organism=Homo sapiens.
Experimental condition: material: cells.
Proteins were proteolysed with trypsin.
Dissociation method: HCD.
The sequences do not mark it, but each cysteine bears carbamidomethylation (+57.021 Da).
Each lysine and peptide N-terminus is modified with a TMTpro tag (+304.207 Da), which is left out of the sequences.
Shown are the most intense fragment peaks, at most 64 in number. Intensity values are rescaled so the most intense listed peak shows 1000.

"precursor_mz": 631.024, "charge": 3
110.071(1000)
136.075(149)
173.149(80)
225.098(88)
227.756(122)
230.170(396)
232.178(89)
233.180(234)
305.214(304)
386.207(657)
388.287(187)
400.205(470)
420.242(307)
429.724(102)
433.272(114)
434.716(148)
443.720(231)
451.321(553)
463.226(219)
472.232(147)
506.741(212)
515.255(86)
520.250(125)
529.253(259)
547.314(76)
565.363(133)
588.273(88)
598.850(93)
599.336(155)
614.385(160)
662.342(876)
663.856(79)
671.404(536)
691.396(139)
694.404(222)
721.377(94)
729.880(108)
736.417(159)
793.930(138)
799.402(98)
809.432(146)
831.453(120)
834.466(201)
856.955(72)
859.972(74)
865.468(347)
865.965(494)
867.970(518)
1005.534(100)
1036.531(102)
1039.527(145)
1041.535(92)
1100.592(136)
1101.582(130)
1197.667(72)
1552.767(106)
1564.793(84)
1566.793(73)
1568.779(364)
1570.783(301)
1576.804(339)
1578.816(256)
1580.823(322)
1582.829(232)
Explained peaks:
mz,ion
451.32,y1+
565.36,y2+
694.40,y3+
809.43,y4+
1039.53,y6+
736.42,y7++
420.24,b1+
1197.67,b5+
599.34,b5++
663.86,b6++
305.21,tag ion
Putative peptide: DKTEDENK
ID confidence: good
PTMs: only the fixed ones | Elemental formula: C62[13C]21H138N14[15N]6O28 | Share of listed intensity explained: 16% | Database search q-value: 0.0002 | From protein: Torsin-1A-interacting protein 2 (TOR1AIP2, Q8NFQ8) | Taxon: Homo sapiens